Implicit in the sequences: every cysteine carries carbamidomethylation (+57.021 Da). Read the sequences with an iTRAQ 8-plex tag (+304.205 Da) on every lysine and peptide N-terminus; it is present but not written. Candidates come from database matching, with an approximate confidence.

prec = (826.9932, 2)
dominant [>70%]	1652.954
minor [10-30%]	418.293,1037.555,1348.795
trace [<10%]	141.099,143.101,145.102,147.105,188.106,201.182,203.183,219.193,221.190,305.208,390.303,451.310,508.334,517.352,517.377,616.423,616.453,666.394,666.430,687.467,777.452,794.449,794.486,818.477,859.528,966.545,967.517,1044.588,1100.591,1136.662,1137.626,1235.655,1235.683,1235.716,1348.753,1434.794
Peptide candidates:
* IVVAGDQGTGK - 0.99
Explained intensity: 65%; Bond coverage: 9 of 10; Organism: Arachis hypogaea
Ions assigned: 305.208 is cleaved tag; 390.303 is a1; 418.293 is b1; 451.310 is y1; 508.334 is y2; 517.352 is b2; 616.423 is b3; 666.394 is y4; 687.467 is b4; 777.452 is y5-NH3; 794.449 is y5; 818.477 is parent-NH3^2; 859.528 is b6; 1037.555 is y8; 1044.588 is b8; 1235.683 is y10; 1652.954 is parent

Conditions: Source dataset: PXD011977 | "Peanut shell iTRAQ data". The sample was sourced from Arachis hypogaea. The sample: run type: fraction series; material: shell; extract: high-pH reversed-phase peptide fraction; itraq channels: mixed treatment conditions. The protease here was trypsin. Tandem mass spectra were obtained on TripleTOF 5600.